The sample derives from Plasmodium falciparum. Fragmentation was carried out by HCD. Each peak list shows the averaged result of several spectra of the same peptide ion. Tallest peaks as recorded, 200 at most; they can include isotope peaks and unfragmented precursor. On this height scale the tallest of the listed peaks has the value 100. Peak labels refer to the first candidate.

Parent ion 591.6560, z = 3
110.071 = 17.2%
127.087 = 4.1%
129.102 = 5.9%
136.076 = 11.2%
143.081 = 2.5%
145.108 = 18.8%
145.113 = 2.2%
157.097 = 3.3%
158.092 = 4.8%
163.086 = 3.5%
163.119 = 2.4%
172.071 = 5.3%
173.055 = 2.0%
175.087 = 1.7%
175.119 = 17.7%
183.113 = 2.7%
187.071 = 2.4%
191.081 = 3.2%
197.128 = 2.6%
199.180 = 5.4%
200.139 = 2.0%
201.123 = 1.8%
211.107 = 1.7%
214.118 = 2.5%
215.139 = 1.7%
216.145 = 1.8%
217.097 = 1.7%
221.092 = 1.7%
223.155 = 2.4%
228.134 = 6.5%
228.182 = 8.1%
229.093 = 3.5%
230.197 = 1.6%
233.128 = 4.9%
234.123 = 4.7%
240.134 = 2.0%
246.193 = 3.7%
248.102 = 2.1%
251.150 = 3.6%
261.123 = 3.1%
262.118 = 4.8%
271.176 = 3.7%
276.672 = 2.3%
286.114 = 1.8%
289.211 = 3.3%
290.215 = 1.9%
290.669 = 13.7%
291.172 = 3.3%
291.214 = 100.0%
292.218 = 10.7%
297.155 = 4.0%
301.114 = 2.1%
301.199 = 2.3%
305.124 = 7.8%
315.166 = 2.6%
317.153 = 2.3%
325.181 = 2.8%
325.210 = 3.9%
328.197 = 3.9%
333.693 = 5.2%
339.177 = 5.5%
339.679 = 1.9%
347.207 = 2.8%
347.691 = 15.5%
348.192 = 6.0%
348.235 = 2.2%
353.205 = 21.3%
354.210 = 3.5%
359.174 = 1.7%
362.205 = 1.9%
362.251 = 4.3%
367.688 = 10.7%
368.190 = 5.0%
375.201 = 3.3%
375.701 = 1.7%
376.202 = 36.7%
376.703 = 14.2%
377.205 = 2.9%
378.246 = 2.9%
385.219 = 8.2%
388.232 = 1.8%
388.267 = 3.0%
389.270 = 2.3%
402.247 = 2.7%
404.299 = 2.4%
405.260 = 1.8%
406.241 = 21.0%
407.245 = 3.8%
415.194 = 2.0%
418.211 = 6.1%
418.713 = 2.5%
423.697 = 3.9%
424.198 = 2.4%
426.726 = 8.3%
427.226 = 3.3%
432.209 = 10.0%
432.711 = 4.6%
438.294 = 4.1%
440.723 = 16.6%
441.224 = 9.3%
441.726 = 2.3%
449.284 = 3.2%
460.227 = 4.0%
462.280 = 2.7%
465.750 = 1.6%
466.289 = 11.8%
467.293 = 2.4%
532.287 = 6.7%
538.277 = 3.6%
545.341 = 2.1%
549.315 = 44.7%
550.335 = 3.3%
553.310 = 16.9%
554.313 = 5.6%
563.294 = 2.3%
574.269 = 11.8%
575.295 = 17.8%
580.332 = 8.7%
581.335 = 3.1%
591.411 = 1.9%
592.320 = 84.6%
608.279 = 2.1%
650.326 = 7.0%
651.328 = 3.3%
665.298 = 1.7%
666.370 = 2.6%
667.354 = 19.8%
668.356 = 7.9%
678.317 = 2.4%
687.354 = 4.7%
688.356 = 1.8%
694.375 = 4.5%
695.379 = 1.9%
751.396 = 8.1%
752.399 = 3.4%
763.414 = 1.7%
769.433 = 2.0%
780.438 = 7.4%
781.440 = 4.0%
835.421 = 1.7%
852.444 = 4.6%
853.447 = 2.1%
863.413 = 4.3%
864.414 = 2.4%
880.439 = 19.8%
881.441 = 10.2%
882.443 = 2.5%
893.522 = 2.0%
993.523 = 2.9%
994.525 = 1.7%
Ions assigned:
291.214,y1
406.241,y2
553.310,y3
667.354,y4
780.438,y5
893.522,y6
216.145,b1
353.205,b2
466.289,b3
580.332,b4
290.669,b4^2
694.375,b5
347.691,b5^2
751.396,b6
376.202,b6^2
880.439,b7
440.723,b7^2
993.523,b8
388.232,y2-H2O
650.326,y4-NH3
763.414,y5-NH3
339.177,b5-NH3^2
367.688,b6-NH3^2
863.413,b7-NH3
432.209,b7-NH3^2
325.210,a2
438.294,a3
666.370,a5
852.444,a7
172.071,int(NG)
187.071,int(GE)
200.139,int(LN-CO)
223.155,int(HL-CO)
228.134,int(LN)
229.093,int(NN)
234.123,int(NF-CO)
251.150,int(HL)
262.118,int(NF)
286.114,int(NNG)
301.114,int(NGE)
375.201,int(INF)
110.071,Imm-H
145.108,intact tag
291.172,b4^2 M+1
292.218,y1 M+1
339.679,b5-NH3^2 M+1
348.192,b5^2 M+1
354.210,b2 M+1
368.190,b6-NH3^2 M+1
376.703,b6^2 M+1
377.205,b6^2 M+2
407.245,y2 M+1
432.711,b7-NH3^2 M+1
441.224,b7^2 M+1
441.726,b7^2 M+2
467.293,b3 M+1
554.313,y3 M+1
581.335,b4 M+1
651.328,y4-NH3 M+1
668.356,y4 M+1
695.379,b5 M+1
752.399,b6 M+1
781.440,y5 M+1
853.447,a7 M+1
864.414,b7-NH3 M+1
881.441,b7 M+1
882.443,b7 M+2
994.525,b8 M+1
Best hit: (+144.10)-AHLNNGEIINFDK(+144.10) (confident)
Calculated mass: 1771.9461 Da | Intensity explained: 58% | Backbone bonds with an ion: 12 of 12 | Order not fixed by the main ion series: none